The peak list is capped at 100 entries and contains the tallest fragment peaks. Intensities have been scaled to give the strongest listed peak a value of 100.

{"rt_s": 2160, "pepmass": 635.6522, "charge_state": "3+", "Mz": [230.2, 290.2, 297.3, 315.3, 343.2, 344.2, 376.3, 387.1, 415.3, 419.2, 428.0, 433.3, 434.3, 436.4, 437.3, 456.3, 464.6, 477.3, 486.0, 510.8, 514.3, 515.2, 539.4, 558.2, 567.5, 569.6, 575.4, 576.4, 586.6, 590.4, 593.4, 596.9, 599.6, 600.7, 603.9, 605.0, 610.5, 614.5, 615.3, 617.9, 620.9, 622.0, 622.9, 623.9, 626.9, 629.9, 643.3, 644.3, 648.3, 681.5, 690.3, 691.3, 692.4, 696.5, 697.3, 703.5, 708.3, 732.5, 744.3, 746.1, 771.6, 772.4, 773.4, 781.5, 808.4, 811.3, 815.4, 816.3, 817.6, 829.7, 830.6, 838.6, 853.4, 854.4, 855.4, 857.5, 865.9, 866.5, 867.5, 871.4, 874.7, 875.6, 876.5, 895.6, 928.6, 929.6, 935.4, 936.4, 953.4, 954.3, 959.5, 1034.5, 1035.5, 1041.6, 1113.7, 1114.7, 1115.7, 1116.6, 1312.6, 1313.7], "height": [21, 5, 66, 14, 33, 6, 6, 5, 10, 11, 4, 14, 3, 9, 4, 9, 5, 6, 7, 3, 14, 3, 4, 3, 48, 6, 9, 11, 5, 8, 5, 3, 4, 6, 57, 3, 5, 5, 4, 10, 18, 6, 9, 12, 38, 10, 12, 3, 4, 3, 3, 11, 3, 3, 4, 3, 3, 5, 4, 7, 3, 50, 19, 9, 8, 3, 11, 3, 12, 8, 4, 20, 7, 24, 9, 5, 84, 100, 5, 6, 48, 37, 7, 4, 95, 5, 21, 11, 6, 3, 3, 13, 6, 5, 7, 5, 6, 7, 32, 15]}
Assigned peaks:
- y2, 290.2
- y4, 593.4
- y4^2+, 297.3
- y5, 708.3
- y6, 871.4
- y6^2+, 436.4
- y8^2+, 567.5
- y10^2+, 696.5
- y12^2+, 781.5
- b2, 415.3
- b3, 514.3
- b4, 643.3
- b5, 772.4
- b6, 935.4
- b7, 1034.5
- b9, 1312.6
- b11^2+, 808.4
- b12^2+, 865.9
- y4-NH3, 576.4
- y5-H2O, 690.3
- y5-NH3, 691.3
- y6-H2O, 853.4
- y6-NH3, 854.4
- y9-H2O^2+, 622.9
- prec-H2O^3+, 629.9
- b3 13C, 515.2
- b4 13C, 644.3
- y5-NH3 13C, 692.4
- b5 13C, 773.4
- y6-NH3 13C, 855.4
- b6 13C, 936.4
- b7 13C, 1035.5
- b9 13C, 1313.7
Top hit: (tmt)-NAVEEYVYDFRDR
Match confidence: 99%
Lower-ranked matches: none found
Modified residues: a TMT 6/10/11-plex tag on the N-terminus; Calculated monoisotopic mass: 1903.9267 Da; Precursor mass error: +4.2 ppm; Share of listed intensity explained: 40%; Cleavages seen: 11 of 12; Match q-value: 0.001; From protein: Heat shock 70 kDa protein 4L (HSPA4L, O95757); Residues: 622-634; Protein's organism: Homo sapiens; Measured neutral mass: 1903.935 Da

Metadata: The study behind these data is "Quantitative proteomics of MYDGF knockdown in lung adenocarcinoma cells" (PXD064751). Species of origin: Homo sapiens. Digested with trypsin. Instrument and fragmentation method: Orbitrap Fusion Lumos, CID. Fragment tolerance: 0.5 m/z.